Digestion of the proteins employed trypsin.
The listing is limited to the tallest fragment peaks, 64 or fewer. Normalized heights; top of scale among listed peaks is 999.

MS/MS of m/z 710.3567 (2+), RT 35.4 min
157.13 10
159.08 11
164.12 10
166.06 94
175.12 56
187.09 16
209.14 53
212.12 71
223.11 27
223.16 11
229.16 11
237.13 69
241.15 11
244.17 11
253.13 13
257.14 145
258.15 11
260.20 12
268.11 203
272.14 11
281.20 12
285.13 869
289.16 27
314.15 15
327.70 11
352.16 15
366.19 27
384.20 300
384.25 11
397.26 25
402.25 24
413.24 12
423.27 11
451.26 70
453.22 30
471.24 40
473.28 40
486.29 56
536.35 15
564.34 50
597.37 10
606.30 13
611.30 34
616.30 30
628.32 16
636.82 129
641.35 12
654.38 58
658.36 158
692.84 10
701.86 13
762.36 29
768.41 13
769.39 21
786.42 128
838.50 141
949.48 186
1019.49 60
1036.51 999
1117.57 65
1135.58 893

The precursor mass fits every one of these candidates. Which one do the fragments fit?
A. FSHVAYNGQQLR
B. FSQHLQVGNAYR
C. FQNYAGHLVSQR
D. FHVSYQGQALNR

D
The number of matched b and y ions is 4 for A, 2 for B, 2 for C and 14 for D.

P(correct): 99%
Assigned peaks: 175.12 [y1], 289.16 [y2], 402.25 [y3], 473.28 [y4], 658.36 [y6], 786.42 [y7], 949.48 [y8], 1036.51 [y9], 1135.58 [y10], 636.82 [y11^2], 285.13 [b2], 384.20 [b3], 471.24 [b4], 762.36 [b6], 272.14 [y2-NH3], 769.39 [y7-NH3], 1019.49 [y9-NH3], 1117.57 [y10-H2O], 628.32 [y11-NH3^2], 366.19 [b3-H2O], 453.22 [b4-H2O], 257.14 [a2], 209.14 [internal HV-CO], 237.13 [internal HV], 314.15 [internal QGQ]